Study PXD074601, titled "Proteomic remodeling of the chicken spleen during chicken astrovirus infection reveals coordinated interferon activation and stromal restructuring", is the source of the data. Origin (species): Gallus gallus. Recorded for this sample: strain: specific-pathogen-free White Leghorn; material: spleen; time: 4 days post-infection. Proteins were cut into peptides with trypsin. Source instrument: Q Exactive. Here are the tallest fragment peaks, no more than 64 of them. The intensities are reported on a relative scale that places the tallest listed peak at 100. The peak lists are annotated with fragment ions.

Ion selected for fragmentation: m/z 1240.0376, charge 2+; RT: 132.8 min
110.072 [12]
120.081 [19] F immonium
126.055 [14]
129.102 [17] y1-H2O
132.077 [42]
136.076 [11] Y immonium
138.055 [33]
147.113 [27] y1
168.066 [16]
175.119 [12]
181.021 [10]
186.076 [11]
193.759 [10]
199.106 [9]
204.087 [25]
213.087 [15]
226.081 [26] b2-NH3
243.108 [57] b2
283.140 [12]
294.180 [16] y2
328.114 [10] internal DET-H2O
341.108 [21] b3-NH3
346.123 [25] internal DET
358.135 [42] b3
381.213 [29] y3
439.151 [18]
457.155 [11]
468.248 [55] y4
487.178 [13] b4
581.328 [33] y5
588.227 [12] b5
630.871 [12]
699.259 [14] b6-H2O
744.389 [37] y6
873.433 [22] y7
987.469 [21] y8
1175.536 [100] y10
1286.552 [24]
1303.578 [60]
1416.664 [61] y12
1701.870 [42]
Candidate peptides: {"NQDETEDTELQGMNEYLSSFK isolated at M+1": 0.90}
Modified residues: none; Share of listed intensity explained: 63%; Bonds covered: 14 of 20